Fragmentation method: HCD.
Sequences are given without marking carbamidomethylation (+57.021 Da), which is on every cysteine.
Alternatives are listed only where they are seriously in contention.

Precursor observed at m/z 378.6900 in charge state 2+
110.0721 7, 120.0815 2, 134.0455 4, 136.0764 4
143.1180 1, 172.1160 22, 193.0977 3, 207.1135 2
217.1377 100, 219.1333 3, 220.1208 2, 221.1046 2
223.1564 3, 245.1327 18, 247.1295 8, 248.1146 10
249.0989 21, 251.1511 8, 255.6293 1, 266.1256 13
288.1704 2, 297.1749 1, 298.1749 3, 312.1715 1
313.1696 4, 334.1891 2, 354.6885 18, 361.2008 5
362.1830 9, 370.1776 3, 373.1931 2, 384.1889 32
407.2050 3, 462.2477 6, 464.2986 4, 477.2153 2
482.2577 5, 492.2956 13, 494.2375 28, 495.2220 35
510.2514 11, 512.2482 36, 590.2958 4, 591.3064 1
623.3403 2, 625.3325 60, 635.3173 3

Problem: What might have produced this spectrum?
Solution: MLQHID (95%)

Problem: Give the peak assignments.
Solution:
y1	134.0455
y2	247.1295
y3	384.1889
y4	512.2482
y5	625.3325
y5^2	313.1696
b2	245.1327
b3	373.1931
b4	510.2514
b4^2	255.6293
b5	623.3403
b5^2	312.1715
y4-H2O	494.2375
y4-NH3	495.2220
y4-NH3^2	248.1146
a2	217.1377
a4	482.2577
parent-NH3^2	370.1776
internal-HI-CO	223.1564
internal-HI	251.1511
internal-QH	266.1256
internal-LQHI	492.2956
H immonium	110.0721

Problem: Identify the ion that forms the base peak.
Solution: m/z 217.1377 is assigned as a2, that is, the first 2 residues (ML), charge 1+, minus CO.